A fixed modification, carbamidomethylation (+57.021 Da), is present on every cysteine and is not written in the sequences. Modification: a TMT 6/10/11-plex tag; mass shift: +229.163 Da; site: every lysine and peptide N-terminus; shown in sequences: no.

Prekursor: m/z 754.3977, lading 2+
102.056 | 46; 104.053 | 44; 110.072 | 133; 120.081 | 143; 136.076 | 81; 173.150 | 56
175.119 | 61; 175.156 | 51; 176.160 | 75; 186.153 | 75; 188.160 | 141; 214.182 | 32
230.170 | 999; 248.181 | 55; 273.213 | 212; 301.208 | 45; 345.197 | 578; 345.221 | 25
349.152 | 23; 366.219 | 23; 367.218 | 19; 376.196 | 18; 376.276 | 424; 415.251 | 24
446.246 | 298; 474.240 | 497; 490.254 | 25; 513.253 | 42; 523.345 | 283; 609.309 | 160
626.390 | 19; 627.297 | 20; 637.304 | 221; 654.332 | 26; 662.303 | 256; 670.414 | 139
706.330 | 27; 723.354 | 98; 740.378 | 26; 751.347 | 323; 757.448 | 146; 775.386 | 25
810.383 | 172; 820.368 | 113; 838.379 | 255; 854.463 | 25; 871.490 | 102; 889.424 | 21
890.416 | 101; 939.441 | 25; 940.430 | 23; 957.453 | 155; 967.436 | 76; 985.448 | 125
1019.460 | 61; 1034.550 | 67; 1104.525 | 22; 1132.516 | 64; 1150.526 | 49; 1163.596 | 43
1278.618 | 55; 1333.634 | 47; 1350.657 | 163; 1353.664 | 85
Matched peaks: 376.276 is y1 +K, 523.345 is y2 +F, 670.414 is y3 +F, 757.448 is y4 +S, 871.490 is y5 +N, 1034.550 is y6 +Y, 1163.596 is y7 +E, 345.197 is b1 +D, 474.240 is b2 +E, 637.304 is b3 +Y, 751.347 is b4 +N, 838.379 is b5 +S, 985.448 is b6 +F, 1132.516 is b7 +F, 854.463 is y5-17, 820.368 is b5-18, 967.436 is b6-18, 446.246 is a2, 609.309 is a3, 723.354 is a4, 810.383 is a5, 957.453 is a6, 1104.525 is a7, 349.152 is internal-NSF, 102.056 is E immonium, 120.081 is F immonium, 136.076 is Y immonium, 230.170 is tag ion
Match: DEYNSFFK
Probability: 99%
Precursor error: +3.2 ppm
Further peaks fit a co-eluting peptide: MEGDLNEMEIQLNHSNR, charge 3, m/z 753.70; its peaks: 175.119 is y1, 376.196 is y3, 490.254 is b2, 513.253 is y4, 627.297 is y5, 662.303 is b4, 740.378 is y6, 775.386 is b5, 889.424 is b6

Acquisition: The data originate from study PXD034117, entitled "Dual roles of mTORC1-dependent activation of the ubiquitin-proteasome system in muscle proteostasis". organism=Mus musculus. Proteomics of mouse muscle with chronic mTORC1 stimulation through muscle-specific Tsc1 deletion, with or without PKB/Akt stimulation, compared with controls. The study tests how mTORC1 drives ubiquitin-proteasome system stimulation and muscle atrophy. Sample conditions: material: skeletal muscle. Protein digestion was performed with trypsin. Instrument | Q Exactive HF.